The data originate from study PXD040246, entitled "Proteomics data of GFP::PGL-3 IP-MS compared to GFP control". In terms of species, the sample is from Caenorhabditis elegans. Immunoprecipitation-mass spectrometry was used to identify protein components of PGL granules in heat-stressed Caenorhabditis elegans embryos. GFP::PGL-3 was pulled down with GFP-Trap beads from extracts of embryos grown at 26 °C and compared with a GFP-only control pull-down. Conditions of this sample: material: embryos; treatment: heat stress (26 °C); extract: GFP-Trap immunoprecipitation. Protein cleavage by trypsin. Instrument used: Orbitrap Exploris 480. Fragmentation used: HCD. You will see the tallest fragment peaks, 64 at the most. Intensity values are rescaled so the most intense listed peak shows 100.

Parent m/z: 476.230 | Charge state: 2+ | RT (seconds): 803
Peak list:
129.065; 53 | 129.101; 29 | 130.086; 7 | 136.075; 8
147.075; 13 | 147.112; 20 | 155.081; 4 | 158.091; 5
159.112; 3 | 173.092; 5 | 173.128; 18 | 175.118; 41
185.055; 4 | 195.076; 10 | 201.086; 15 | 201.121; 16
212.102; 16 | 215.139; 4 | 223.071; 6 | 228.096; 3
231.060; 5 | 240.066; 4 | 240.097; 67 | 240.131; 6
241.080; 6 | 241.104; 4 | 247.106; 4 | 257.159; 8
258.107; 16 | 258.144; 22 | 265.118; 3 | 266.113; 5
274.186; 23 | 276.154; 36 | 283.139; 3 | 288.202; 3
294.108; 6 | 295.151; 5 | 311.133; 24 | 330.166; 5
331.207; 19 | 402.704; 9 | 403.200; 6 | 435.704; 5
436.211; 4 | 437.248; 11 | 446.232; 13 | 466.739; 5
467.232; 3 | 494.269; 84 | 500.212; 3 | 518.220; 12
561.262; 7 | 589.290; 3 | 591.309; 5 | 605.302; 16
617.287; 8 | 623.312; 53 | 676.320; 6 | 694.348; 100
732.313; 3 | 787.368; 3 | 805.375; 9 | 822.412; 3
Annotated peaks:
y1 +R: 175.118
y2 +V: 274.186
y3 +Y: 437.248
y4 +G: 494.269
y5 +E: 623.312
y6 +A: 694.348
y7 +Q: 822.412
b2 +EQ: 258.107
y1-NH3: 158.091
y2-NH3: 257.159
y5-H2O: 605.302
y7-NH3: 805.375
y7-H2O 2+: 402.704
b2-H2O: 240.097
b2-NH3: 241.080
b3-H2O: 311.133
int(AE-CO): 173.092
int(AE): 201.086
imm Y: 136.075
Proposed sequence: EQAEGYVR
Chance of being right: 99%
Mods: none
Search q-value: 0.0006
Protein: 5'-3' exoribonuclease 1 (xrn-1, Q9BHK7)
Protein's organism: Caenorhabditis elegans
Observed mass: 950.445 Da
Stretches of unproven order: none